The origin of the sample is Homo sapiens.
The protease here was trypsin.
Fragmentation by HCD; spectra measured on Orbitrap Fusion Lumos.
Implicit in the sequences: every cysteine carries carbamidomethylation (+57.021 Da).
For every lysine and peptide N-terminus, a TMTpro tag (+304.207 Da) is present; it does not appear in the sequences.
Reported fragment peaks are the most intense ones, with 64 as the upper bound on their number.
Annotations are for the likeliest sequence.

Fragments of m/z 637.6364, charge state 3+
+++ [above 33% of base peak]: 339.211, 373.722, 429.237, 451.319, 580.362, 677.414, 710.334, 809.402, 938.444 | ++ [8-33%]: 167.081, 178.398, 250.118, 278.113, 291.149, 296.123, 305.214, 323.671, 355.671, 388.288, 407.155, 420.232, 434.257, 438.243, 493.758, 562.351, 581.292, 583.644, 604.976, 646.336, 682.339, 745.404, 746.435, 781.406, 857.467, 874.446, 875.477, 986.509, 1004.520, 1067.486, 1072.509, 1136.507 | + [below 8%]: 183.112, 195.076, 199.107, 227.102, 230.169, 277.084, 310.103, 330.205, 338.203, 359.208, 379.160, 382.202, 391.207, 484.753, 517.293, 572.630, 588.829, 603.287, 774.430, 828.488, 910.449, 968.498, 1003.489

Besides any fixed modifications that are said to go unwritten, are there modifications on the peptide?
Yes, this peptide carries oxidation on M2 and phosphorylation on S7.

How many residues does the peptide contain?
It contains 10 residues.

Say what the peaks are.
199.107 is int. PE-28, 227.102 is int. PE, 277.084 is int. M[Oxidation]E, 305.214 is whole tag, 330.205 is y3-18^2+, 339.211 is y3^2+, 373.722 is y4-98^2+, 434.257 is b1, 438.243 is y5-98^2+, 451.319 is y1, 517.293 is b2-64, 562.351 is y2-18, 580.362 is y2, 581.292 is b2, 604.976 is p-98^3+, 646.336 is b3-64, 677.414 is y3, 682.339 is a3, 710.334 is b3, 745.404 is b4-64, 746.435 is y4-98, 781.406 is a4, 809.402 is b4, 874.446 is b5-64, 875.477 is y5-98, 910.449 is a5, 938.444 is b5, 1003.489 is b6-64, 1004.520 is y6-98, 1067.486 is b6, 1136.507 is b7-98

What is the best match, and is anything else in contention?
1) EM[Oxidation]EVEES[Phospho]PEK, 99%

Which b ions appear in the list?
b1, b2, b3, b4, b5 and b6.

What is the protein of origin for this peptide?
Formin-binding protein 4 (FNBP4, Q8N3X1), residues 502 to 511.

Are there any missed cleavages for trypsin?
No site was missed.